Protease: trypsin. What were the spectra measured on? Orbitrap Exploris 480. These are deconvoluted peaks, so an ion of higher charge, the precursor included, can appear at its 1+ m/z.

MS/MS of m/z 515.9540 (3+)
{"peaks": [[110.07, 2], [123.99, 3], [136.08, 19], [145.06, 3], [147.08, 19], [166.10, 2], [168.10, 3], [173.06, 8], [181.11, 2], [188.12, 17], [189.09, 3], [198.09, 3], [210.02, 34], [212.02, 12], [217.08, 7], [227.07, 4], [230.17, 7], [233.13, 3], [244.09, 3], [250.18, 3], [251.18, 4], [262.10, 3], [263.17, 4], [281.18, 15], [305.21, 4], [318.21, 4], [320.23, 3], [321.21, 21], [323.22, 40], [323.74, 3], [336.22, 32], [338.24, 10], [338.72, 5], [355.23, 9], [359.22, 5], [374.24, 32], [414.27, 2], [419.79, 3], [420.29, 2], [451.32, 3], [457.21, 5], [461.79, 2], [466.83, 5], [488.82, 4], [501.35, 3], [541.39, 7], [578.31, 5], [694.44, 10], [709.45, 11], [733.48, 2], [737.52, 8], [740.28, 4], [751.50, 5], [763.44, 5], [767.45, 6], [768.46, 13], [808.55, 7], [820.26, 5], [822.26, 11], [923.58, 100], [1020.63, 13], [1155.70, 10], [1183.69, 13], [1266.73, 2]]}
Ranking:
* [TMTpro]-K[TMTpro]ADPYTDGA (very strong, 99%)
Modifications: a TMTpro tag on the N-terminus and a TMTpro tag on K1
Share of listed intensity explained: 32%
Bonds covered: 7 of 8
Neutral mass: 1544.840 Da
Cleavage: one end was not made by the enzyme
Assigned peaks:
147.08 → y2
262.10 → y3
737.52 → b1
808.55 → b2
923.58 → b3
1020.63 → b4
1183.69 → b5
244.09 → y3-H2O
1266.73 → b6-H2O
1155.70 → a5
136.08 → Imm-Y
305.21 → intact tag